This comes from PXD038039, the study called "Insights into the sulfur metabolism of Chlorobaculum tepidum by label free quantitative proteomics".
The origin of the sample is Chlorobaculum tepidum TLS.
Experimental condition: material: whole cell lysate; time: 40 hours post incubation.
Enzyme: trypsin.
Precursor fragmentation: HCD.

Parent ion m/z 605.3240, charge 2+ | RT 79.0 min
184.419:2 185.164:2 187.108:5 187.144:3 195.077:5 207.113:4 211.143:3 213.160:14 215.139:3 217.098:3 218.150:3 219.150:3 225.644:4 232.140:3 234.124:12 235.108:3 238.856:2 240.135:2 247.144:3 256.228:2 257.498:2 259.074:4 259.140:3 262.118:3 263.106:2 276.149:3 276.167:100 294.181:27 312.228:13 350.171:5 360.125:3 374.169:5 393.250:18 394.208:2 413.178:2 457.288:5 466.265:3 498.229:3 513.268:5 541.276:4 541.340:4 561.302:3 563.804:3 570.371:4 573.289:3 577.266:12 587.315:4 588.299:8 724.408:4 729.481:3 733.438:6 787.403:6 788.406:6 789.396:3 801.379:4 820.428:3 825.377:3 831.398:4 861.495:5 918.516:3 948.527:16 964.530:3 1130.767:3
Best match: NFSQYIRPGK
Confidence: 0.90
Modifications: none
Chemical formula: C55H84N16O15
Calculated mass: 1208.6302 Da
Bonds covered: 5 of 9
Species: Chlorobaculum tepidum
Neutral mass: 1208.633 Da
Peak assignments:
  187.108 y_2-NH3
  234.124 a_2
  262.118 b_2
  457.288 y_4
  570.371 y_5
  733.438 y_6
  861.495 y_7
  948.527 y_8